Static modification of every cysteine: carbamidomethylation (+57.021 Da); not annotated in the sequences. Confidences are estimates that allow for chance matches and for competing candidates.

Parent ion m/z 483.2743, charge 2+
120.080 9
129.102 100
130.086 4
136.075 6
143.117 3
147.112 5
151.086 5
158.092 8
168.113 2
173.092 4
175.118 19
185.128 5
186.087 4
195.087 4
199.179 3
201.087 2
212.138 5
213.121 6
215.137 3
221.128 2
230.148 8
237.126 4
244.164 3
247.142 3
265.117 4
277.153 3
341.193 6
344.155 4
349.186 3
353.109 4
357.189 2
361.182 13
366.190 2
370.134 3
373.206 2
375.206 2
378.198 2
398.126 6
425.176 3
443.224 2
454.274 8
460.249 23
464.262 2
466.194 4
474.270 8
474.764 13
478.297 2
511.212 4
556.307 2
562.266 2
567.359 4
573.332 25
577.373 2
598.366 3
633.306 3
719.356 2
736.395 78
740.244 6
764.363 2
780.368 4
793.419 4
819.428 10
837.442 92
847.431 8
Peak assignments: 837.44 is y7; 736.40 is y6; 573.33 is y5; 460.25 is y4; 175.12 is y1; 361.18 is y3; 819.43 is y7-H2O; 230.15 is b2; 158.09 is y1-NH3; 474.27 is precursor-H2O++; 136.08 is imm. Y; 213.12 is b2-NH3; 212.14 is b2-H2O; 344.16 is y3-NH3; 265.12 is internal TY; 277.15 is internal YL; 443.22 is y4-NH3; 378.20 is internal TYL; 556.31 is y5-NH3
Candidates:
1. KTYLVGER: secure, 99%
PTMs: none | From protein: Probable elongation factor 1-gamma (eef-1G, P54412) | Residues: 127-134 | Observed mass: 964.534 Da | Residues whose order the peaks leave open: G6-E7

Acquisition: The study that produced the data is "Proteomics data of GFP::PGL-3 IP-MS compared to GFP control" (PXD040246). The sample was sourced from Caenorhabditis elegans. Sample details: material: embryos; treatment: heat stress (26 °C); extract: GFP-Trap immunoprecipitation. Protein digestion was performed with trypsin. Recorded with HCD fragmentation (instrument: Orbitrap Exploris 480).